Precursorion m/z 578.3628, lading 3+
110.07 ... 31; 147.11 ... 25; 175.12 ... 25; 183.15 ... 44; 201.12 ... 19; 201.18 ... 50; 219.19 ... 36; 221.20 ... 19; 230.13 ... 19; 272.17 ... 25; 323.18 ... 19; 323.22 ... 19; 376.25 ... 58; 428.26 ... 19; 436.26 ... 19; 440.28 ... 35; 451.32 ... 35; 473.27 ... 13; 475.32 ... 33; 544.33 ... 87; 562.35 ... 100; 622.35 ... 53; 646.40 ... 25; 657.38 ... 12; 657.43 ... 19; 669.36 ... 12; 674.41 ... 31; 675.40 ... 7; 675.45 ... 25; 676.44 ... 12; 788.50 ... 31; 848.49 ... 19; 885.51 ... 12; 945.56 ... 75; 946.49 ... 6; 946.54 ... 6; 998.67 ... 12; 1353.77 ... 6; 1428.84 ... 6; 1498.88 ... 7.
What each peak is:
- 175.12: y1 +R
- 272.17: y2 +P
- 428.26: y4 +GV
- 622.35: y6 +GH
- 945.56: y9 +PLL
- 376.25: b1 +[iTRAQ8plex]-A
- 475.32: b2 +V
- 562.35: b3 +S
- 998.67: b7
- 544.33: b3-H2O
- 657.43: b4-H2O
- 110.07: imm. H
Top hit: [iTRAQ8plex]-AVSILPLLGHGVPR, 99%
Elemental formula: C73[13C]7H137N22[15N]O19
Mass error: -0.0 ppm
Backbone bonds with an ion: 9 of 13
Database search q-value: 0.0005
Protein: WW domain-binding protein 11 (WBP11, Q9Y2W2)
Protein's organism: Homo sapiens
Precursor neutral mass: 1732.067 Da
Residues the ladder does not order: P6-L7, G9-H10, G11-V12

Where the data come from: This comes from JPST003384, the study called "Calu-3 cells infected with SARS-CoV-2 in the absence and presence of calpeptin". Source species: Homo sapiens. Recorded for this sample: strain: Calu-3; material: cells. The protease here was trypsin. MS/MS acquired on TripleTOF 5600.